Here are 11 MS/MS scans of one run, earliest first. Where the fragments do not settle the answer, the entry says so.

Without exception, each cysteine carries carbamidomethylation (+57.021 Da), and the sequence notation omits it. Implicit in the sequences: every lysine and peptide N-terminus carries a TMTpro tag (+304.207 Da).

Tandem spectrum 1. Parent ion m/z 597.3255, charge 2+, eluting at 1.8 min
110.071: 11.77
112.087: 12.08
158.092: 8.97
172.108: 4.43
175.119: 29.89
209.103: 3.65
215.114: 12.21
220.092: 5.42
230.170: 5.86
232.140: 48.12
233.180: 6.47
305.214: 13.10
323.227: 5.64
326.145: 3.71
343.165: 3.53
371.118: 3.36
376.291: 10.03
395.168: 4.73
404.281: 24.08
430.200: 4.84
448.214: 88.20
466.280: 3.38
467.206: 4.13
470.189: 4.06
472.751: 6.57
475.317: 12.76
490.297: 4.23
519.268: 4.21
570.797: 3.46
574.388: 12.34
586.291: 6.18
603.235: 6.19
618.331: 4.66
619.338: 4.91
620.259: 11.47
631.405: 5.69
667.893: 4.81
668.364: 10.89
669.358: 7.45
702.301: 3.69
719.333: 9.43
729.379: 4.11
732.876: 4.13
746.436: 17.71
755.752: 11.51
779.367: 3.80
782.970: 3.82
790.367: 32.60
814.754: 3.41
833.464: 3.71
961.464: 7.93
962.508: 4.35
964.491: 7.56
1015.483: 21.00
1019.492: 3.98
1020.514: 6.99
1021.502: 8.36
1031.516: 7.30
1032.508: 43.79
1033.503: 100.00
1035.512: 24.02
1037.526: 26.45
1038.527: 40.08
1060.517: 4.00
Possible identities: {"VAVGDSEGR": 0.99}
Chemical formula: C43[13C]7H85N13[15N]2O18
Theoretical neutral mass: 1192.6373 Da
Protein: Cytoplasmic dynein 1 intermediate chain 1 (DYNC1I1, O14576)
Residues: 593-601
Fragment assignments:
m/z 448.214: y4
m/z 232.140: y2
m/z 790.367: y8
m/z 175.119: y1
m/z 404.281: b1
m/z 746.436: b5
m/z 305.214: intact tag
m/z 475.317: b2
m/z 574.388: b3
m/z 215.114: y2-NH3
m/z 112.087: imm. R-NH3
m/z 620.259: y6
m/z 376.291: a1
m/z 719.333: y7
m/z 158.092: y1-NH3
m/z 603.235: y6-NH3
m/z 631.405: b4
m/z 430.200: y4-H2O
m/z 962.508: b7
m/z 833.464: b6
m/z 702.301: y7-NH3

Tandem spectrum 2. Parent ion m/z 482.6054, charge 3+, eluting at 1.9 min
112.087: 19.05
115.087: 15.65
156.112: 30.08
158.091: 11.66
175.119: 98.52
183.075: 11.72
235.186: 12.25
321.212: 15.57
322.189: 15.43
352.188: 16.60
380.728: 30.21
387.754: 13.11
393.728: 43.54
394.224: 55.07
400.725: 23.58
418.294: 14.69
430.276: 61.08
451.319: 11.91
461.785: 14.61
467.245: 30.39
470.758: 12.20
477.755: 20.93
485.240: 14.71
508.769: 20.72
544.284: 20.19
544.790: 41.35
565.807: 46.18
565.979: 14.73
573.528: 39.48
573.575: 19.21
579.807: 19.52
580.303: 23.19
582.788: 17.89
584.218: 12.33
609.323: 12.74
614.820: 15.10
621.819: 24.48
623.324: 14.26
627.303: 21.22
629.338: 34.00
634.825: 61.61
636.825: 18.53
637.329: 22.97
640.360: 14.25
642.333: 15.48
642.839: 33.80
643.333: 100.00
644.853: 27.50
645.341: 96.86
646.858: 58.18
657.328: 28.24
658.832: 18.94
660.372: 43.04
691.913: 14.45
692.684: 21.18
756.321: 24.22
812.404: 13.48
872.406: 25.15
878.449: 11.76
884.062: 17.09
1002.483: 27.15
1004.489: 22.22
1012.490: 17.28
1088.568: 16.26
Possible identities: {"LRD[-18.0106]DTEAAIR": 0.45, "LRDD[-18.0106]TEAAIR": 0.45}
Protein: Neurofilament medium polypeptide (NEFM, P07197)
Residues: 195-204
Fragment assignments, assuming the first:
m/z 643.333: y6-NH3
m/z 175.119: y1
m/z 430.276: y4
m/z 393.728: b4²⁺
m/z 660.372: y6
m/z 872.406: y8
m/z 580.303: b8²⁺ 13C
m/z 508.769: b6²⁺
m/z 544.284: b7²⁺
m/z 579.807: b8²⁺
m/z 112.087: imm. R-NH3
m/z 418.294: b1
m/z 158.091: y1-NH3

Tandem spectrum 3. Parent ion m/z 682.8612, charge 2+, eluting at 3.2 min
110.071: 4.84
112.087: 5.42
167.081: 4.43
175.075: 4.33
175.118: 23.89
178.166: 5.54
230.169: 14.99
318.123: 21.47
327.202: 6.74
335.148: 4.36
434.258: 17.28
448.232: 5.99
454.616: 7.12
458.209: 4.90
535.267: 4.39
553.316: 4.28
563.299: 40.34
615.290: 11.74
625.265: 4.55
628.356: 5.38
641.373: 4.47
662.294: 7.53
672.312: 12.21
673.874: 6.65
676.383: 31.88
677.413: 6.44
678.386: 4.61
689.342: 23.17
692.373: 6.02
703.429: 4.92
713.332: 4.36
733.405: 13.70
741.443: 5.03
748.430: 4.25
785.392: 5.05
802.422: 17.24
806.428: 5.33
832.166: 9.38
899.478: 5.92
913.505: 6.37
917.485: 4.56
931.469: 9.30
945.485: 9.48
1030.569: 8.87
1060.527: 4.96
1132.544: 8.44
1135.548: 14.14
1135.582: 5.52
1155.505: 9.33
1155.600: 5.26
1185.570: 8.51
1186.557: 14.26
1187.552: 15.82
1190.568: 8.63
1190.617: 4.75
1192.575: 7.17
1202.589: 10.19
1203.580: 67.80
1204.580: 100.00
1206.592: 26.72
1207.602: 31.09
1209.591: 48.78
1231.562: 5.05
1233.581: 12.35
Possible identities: {"EEIGPSICR": 0.99}
Chemical formula: C51[13C]7H98N14[15N]2O19S
Theoretical neutral mass: 1363.7090 Da
Protein: Actin-related protein 3 (ACTR3, P61158)
Residues: 401-409
Fragment assignments:
m/z 563.299: b2
m/z 676.383: b3
m/z 175.118: y1
m/z 689.342: y6
m/z 318.123: y2-NH3
m/z 434.258: b1
m/z 802.422: y7
m/z 733.405: b4
m/z 672.312: y6-NH3
m/z 615.290: y5-NH3
m/z 931.469: y8
m/z 1030.569: b7
m/z 448.232: y3
m/z 899.478: b6-H2O
m/z 112.087: imm. R-NH3
m/z 785.392: y7-NH3
m/z 458.209: int PSIC
m/z 1190.617: b8
m/z 917.485: b6
m/z 535.267: y4
m/z 335.148: y2

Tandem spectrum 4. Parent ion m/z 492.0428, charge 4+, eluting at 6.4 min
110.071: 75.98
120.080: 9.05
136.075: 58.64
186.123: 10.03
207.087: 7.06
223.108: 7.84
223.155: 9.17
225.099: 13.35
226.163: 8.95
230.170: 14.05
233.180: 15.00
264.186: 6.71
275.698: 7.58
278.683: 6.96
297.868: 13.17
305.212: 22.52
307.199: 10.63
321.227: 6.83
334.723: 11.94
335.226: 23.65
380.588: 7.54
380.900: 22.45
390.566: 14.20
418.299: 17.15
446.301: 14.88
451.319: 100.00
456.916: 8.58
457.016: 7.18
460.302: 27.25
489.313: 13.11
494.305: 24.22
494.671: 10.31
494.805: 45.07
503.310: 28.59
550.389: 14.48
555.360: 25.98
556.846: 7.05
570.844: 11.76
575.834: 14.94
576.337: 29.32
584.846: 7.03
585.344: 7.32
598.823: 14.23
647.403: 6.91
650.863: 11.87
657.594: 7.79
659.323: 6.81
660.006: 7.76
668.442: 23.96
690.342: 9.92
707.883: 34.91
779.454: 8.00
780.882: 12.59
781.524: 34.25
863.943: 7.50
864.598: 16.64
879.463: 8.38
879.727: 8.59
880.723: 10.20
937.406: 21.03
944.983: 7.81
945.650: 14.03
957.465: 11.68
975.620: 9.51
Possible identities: {"LHLLHSYMNVK with an M+2 precursor": 0.99}
Chemical formula: C78[13C]14H149N19[15N]4O21S
Theoretical neutral mass: 1962.1370 Da
Protein: OTU domain-containing protein 7B (OTUD7B, Q6GQQ9)
Residues: 422-432
Fragment assignments:
m/z 451.319: y1
m/z 110.071: imm. H
m/z 136.075: imm. Y
m/z 494.805: b6-H2O²⁺ 13C
m/z 781.524: b4
m/z 576.337: b7-H2O²⁺ 13C
m/z 503.310: b6²⁺
m/z 555.360: b2
m/z 494.305: b6-H2O²⁺
m/z 668.442: b3
m/z 335.226: b3²⁺ 13C
m/z 305.212: intact tag
m/z 418.299: b1
m/z 575.834: b7-H2O²⁺
m/z 550.389: y2
m/z 225.099: int HS
m/z 334.723: b3²⁺
m/z 226.163: y1²⁺
m/z 275.698: y2²⁺
m/z 585.344: b7²⁺ 13C
m/z 207.087: int HS-H2O
m/z 584.846: b7²⁺
m/z 647.403: y3-NH3

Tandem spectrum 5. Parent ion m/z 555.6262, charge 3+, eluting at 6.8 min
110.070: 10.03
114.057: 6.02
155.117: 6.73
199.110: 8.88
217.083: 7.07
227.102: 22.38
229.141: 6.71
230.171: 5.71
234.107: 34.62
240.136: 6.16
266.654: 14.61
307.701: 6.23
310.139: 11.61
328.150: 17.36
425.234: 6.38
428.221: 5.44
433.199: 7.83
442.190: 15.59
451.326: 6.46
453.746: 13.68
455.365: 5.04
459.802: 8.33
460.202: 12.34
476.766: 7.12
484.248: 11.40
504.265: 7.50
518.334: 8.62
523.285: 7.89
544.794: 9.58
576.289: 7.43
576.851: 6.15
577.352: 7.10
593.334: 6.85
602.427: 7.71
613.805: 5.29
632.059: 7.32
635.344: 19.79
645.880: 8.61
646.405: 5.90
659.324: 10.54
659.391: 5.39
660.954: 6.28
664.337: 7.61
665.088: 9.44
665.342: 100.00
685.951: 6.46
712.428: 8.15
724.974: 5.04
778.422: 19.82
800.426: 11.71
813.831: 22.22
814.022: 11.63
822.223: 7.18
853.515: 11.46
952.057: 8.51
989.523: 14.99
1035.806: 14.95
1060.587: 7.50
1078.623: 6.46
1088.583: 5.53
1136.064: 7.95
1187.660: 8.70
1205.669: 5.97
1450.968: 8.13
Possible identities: {"STGDIAGTVVPETN": 0.85}
Chemical formula: C64[13C]7H118N16[15N]2O27
Theoretical neutral mass: 1663.8589 Da
Protein: Tight junction protein 2 (TJP2, Q9UDY2)
Residues: 461-474
Fragment assignments:
m/z 665.342: b4
m/z 234.107: y2
m/z 778.422: b5
m/z 328.150: int PET
m/z 442.190: y4-H2O
m/z 989.523: b8-H2O
m/z 460.202: y4
m/z 310.139: int PET-H2O
m/z 1187.660: b10-H2O
m/z 217.083: y2-NH3
m/z 425.234: int VVPE
m/z 1205.669: b10
m/z 1088.583: b9-H2O

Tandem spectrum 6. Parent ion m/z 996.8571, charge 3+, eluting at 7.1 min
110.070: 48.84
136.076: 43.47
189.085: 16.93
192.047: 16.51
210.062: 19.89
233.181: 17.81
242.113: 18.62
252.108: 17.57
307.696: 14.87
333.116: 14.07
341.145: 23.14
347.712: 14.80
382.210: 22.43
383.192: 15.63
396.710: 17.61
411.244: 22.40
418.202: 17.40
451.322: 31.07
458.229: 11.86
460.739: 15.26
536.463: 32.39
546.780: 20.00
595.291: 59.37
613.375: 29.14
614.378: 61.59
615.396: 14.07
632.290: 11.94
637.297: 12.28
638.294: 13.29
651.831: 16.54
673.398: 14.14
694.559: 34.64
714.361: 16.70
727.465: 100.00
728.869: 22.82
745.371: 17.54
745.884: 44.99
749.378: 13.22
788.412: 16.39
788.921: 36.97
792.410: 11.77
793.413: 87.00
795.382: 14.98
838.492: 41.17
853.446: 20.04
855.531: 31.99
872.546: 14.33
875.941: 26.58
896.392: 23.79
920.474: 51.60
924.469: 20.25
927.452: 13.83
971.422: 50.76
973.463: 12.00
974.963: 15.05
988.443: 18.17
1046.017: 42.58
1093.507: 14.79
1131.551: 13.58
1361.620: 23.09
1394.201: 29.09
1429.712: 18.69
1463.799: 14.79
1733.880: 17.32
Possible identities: {"RESDGAPGDLTSLENERQ[+0.9840]IYK with an M+1 precursor": 0.60, "RESDGAPGDLTSLEN[+0.9840]ERQIYK with an M+1 precursor": 0.15}
Fragment assignments, assuming the first:
m/z 727.465: y3
m/z 793.413: b13-H2O²⁺
m/z 614.378: y2
m/z 595.291: b9²⁺
m/z 920.474: b6
m/z 745.884: b12²⁺
m/z 136.076: imm. Y
m/z 838.492: y4-H2O
m/z 451.322: y1
m/z 341.145: int DGAP
m/z 396.710: b4²⁺
m/z 651.831: b10²⁺
m/z 383.192: int PGDL
m/z 460.739: b6²⁺
m/z 307.696: y2²⁺
m/z 792.410: b4

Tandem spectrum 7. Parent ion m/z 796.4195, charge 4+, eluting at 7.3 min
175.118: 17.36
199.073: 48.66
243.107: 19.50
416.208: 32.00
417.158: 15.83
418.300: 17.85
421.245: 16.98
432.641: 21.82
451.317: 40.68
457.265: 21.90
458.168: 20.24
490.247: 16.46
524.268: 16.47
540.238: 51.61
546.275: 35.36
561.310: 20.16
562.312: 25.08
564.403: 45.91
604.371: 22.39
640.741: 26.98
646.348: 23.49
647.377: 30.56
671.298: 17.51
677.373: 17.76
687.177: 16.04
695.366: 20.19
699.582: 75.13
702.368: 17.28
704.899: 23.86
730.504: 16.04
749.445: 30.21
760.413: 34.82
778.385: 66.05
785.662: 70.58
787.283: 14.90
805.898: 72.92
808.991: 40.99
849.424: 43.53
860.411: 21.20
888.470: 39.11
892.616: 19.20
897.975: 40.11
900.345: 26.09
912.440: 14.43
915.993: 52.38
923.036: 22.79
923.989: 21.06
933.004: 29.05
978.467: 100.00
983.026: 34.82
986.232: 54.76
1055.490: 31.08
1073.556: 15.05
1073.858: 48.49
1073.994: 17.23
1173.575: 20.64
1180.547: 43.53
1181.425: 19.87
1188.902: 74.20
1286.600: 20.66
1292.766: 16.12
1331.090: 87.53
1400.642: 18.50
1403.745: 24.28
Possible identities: {"EQSEAELQVAQQEN[+0.9840]HHLNLDLK": 0.60, "EQSEAELQVAQQENHHLN[+0.9840]LDLK": 0.10}
Fragment assignments, assuming the first:
m/z 978.467: b6
m/z 778.385: b4
m/z 564.403: y2
m/z 849.424: b5
m/z 451.317: y1
m/z 888.470: y12-H2O²⁺
m/z 760.413: y10-H2O²⁺
m/z 647.377: y8²⁺
m/z 933.004: y13²⁺
m/z 562.312: b2
m/z 704.899: y9²⁺
m/z 923.989: y13-H2O²⁺
m/z 1073.994: b16-NH3²⁺
m/z 417.158: int SEAE
m/z 1073.556: b7-H2O

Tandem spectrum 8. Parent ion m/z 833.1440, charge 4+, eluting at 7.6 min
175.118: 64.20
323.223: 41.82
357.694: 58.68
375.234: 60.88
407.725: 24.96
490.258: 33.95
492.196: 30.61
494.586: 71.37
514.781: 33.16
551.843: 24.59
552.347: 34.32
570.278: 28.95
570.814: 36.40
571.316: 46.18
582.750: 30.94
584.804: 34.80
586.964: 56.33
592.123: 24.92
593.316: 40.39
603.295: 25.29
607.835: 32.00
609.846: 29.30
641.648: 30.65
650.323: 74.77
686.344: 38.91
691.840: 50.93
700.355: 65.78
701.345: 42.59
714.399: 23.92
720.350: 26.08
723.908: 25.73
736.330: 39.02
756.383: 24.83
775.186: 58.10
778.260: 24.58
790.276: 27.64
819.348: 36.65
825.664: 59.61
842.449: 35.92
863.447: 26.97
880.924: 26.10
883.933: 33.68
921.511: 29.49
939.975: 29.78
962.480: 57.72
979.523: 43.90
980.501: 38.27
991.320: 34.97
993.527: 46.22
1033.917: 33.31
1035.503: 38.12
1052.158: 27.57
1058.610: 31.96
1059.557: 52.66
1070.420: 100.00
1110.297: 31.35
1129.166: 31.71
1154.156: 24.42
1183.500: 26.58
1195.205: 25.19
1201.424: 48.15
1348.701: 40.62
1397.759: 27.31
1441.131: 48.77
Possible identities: {"GHTNQ[+0.9840]VSRMTVDESGQLISCSMDDTVR with an M+1 precursor": 0.50, "GHTN[+0.9840]QVSRMTVDESGQLISCSMDDTVR with an M+1 precursor": 0.35}
Protein: WD repeat-containing protein 1 (WDR1, O75083)
Residues: 363-389
Fragment assignments, assuming the first:
m/z 1070.420: y9
m/z 650.323: b9-NH3²⁺
m/z 700.355: b10-H2O²⁺
m/z 175.118: y1
m/z 375.234: y3
m/z 357.694: b4²⁺
m/z 593.316: b8²⁺
m/z 736.330: y6
m/z 584.804: b8-NH3²⁺
m/z 490.258: y4
m/z 492.196: y8²⁺
m/z 1052.158: b26³⁺
m/z 1183.500: y10
m/z 880.924: b13²⁺

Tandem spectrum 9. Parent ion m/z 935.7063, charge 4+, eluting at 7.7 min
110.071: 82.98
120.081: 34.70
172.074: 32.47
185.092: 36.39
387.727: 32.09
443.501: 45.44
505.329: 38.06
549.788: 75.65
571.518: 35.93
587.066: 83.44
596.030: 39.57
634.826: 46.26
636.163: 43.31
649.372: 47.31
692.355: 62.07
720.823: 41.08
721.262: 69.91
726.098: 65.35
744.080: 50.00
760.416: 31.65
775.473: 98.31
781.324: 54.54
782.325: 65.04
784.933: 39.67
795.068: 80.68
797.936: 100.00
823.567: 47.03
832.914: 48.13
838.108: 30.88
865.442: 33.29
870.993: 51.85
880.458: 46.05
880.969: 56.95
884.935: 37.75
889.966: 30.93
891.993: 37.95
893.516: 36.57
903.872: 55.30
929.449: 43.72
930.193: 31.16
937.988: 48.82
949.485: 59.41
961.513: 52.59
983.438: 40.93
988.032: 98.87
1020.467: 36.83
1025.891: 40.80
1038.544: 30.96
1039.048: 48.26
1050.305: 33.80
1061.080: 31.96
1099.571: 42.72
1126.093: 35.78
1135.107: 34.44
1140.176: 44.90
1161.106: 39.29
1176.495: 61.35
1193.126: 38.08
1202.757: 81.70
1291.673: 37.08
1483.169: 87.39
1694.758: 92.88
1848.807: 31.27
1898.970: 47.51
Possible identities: {"VTPTEEHVEGPLPSPVTNGTSPAQLN[+0.9840]GGSACSSR with an M+1 precursor": 0.40, "VTPTEEHVEGPLPSPVTN[+0.9840]GTSPAQLNGGSACSSR with an M+1 precursor": 0.15}
Fragment assignments, assuming the first:
m/z 110.071: imm. H
m/z 549.788: b7²⁺
m/z 782.325: y8 13C
m/z 692.355: b10²⁺
m/z 781.324: y8
m/z 961.513: b6
m/z 937.988: b15²⁺
m/z 880.458: b14-H2O²⁺
m/z 505.329: b2

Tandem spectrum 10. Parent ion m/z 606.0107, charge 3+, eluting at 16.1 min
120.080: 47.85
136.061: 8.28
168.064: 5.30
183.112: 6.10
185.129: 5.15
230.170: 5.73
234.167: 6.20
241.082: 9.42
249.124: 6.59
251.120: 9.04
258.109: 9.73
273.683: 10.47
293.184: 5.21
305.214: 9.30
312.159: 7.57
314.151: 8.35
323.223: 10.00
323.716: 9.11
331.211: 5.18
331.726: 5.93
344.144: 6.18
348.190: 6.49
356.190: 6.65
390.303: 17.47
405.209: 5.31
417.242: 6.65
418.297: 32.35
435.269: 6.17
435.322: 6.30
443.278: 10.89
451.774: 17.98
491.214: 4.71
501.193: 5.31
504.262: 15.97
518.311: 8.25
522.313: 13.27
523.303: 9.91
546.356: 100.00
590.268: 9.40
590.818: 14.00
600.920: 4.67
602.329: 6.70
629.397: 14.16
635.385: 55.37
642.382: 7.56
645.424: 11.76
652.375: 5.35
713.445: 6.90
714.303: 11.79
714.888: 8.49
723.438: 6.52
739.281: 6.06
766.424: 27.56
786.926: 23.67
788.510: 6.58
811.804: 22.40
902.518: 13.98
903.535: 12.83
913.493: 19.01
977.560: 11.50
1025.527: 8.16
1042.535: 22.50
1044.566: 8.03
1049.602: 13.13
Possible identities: {"LQVQEFMLSFLR with an M+1 precursor": 0.99}
Chemical formula: C78[13C]7H136N18[15N]2O21S
Theoretical neutral mass: 1814.0085 Da
Protein: 1-phosphatidylinositol 4,5-bisphosphate phosphodiesterase gamma-1 (PLCG1, P19174)
Residues: 271-282
Fragment assignments:
m/z 546.356: b2
m/z 635.385: y5
m/z 120.080: imm. F
m/z 418.297: b1
m/z 766.424: y6
m/z 1042.535: y8
m/z 913.493: y7
m/z 390.303: a1
m/z 902.518: b5
m/z 645.424: b3
m/z 258.109: int QE
m/z 305.214: intact tag
m/z 356.190: int QVQ
m/z 348.190: int LSF
m/z 435.269: y3

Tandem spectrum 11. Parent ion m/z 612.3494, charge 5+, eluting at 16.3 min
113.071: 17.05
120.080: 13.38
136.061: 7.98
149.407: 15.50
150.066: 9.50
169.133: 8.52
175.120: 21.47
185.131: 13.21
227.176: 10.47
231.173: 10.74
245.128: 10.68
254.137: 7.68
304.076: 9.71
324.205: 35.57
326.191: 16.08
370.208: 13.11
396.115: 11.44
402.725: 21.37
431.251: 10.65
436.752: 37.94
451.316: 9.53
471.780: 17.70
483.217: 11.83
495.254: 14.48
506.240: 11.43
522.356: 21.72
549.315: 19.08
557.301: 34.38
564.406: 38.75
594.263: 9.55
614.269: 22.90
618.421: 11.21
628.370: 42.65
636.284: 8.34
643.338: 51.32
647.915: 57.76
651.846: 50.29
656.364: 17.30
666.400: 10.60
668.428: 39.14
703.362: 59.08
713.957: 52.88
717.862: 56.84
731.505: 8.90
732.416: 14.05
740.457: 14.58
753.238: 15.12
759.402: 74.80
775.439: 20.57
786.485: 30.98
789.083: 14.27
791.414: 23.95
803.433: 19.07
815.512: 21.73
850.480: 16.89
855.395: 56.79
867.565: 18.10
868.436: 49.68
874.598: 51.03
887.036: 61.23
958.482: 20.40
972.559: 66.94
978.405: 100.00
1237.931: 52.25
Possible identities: {"DHVFPVNDGFQALQGIIHSILK with an M+1 precursor": 0.30}
Fragment assignments:
m/z 972.559: y15²⁺
m/z 647.915: y9-H2O²⁺
m/z 643.338: b9²⁺
m/z 628.370: a3
m/z 564.406: y2
m/z 557.301: b2
m/z 775.439: a4
m/z 803.433: b4
m/z 656.364: b3
m/z 740.457: y11-NH3²⁺
m/z 120.080: imm. F
m/z 370.208: int ALQG
m/z 483.217: int PVNDG
m/z 451.316: y1

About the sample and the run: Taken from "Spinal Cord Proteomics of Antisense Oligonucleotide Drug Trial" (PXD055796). This one is from Homo sapiens. Sample conditions: run type: fraction series; material: spinal cord tissue; extract: high-pH reversed-phase peptide fraction; fraction: 49. Proteins were proteolysed with trypsin. Note that the data were acquired on Orbitrap Astral with HCD fragmentation.